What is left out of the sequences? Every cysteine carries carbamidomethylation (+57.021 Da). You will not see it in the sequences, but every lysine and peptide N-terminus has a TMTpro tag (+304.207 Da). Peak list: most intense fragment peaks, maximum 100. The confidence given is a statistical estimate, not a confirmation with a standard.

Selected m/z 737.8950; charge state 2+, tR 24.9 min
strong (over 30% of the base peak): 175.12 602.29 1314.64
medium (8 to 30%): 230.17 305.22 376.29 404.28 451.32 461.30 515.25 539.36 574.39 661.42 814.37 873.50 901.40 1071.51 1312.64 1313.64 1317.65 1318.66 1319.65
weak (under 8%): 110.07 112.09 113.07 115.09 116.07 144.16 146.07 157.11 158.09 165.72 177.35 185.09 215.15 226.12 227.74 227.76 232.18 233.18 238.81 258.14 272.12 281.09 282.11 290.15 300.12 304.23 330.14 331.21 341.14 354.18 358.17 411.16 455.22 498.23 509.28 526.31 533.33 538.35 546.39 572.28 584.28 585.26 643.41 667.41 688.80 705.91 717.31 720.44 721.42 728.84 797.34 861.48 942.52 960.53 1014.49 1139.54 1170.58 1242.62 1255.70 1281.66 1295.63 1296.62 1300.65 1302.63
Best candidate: VGLSPDSPAGDR, probability 0.99
Precursor error: +0.4 ppm; Intensity explained: 54%; Bond coverage: 9 of 11; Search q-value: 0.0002; Protein's organism: Homo sapiens; Stretches of unproven order: P8-G10
Fragment matches: 602.29: y6; 175.12: y1; 1071.51: y11; 404.28: b1; 661.42: b4; 376.29: a1; 305.22: whole tag; 873.50: b6; 901.40: y9; 574.39: b3; 515.25: y5; 814.37: y8; 461.30: b2; 498.23: y5-NH3; 585.26: y6-NH3; 1014.49: y10; 341.14: internal PAGD; 158.09: y1-NH3; 112.09: immonium R-NH3; 797.34: y8-NH3; 960.53: b7; 546.39: a3; 643.41: b4-H2O; 300.12: internal SPD; 290.15: y2; 584.28: y6-H2O; 282.11: internal SPD-H2O; 226.12: internal PAG; 717.31: y7; 330.14: y3-NH3; 258.14: internal GLS; 942.52: b7-H2O; 185.09: internal SP; 157.11: y1-H2O

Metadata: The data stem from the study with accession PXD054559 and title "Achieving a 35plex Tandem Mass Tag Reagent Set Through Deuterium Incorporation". Derived from Homo sapiens. Conditions of this sample: material: cells. Proteolysis was carried out with trypsin. The fragmentation method was HCD.